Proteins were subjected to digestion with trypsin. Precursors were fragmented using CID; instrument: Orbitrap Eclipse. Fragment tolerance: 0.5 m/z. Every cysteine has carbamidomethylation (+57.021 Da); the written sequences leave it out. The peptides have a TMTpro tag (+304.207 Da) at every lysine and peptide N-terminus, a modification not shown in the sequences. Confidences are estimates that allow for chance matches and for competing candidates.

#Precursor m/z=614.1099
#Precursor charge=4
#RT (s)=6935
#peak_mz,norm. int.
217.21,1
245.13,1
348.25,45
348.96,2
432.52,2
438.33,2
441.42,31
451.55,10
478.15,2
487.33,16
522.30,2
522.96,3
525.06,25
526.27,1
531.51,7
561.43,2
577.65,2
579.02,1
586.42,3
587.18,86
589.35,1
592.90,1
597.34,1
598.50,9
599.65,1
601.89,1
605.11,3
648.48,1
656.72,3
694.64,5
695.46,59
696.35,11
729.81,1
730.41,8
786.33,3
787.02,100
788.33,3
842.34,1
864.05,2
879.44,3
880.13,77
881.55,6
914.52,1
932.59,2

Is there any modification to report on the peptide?
None.

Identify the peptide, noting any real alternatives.
FKEANNFLWPFK, 99%

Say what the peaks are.
348.25	y3²⁺
441.42	y4²⁺
451.55	y1
598.50	y2
599.65	y2 isotope
695.46	y3
696.35	y3 isotope
730.41	b7²⁺
787.02	b8²⁺
880.13	b9²⁺
881.55	y4